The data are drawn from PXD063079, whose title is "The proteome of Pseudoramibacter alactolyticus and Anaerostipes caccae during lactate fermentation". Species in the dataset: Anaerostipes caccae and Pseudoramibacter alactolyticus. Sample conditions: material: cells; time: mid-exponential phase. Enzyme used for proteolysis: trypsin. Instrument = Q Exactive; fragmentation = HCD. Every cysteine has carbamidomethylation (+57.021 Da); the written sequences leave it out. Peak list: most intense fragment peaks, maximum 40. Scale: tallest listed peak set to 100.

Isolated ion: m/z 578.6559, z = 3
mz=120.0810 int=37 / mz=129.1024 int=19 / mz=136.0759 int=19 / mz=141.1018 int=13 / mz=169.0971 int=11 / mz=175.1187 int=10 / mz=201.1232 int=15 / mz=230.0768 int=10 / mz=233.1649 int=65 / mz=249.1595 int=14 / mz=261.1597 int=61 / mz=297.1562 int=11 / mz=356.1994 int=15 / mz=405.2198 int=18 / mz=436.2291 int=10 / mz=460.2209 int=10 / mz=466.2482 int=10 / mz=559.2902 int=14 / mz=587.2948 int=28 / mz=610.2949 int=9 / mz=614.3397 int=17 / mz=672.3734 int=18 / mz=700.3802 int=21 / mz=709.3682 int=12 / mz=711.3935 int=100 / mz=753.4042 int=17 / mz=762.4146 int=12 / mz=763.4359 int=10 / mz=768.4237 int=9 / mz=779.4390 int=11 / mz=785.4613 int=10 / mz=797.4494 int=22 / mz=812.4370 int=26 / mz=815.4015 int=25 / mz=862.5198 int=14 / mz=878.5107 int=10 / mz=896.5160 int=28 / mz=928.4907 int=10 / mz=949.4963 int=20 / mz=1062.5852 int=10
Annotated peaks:
- y1, 175.1187
- y5, 614.3397
- y6, 711.3935
- y6^2+, 356.1994
- y7, 812.4370
- y8, 949.4963
- y9, 1062.5852
- y13^2+, 762.4146
- b6, 672.3734
- b7, 785.4613
- y8-H2O^2+, 466.2482
- y13-H2O^2+, 753.4042
- b7-NH3, 768.4237
- internal-PAQ, 297.1562
- internal-PAQY, 460.2209
- internal-PAQYV, 559.2902
- immonium Y, 136.0759
ID: LPAQYVIHTPGPVWR, probability 99%
Modifications: none; Explained intensity: 41%; Bond coverage: 7 of 14; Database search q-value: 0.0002; Neutral mass: 1732.946 Da; Residues the ladder does not order: L1-P2, A3-V6, G11-W14
Another precursor seems to contribute: NDLDLPWER (2+), giving b2 230.0768, y4 587.2948, y5 700.3802, y6 815.4015, y7 928.4907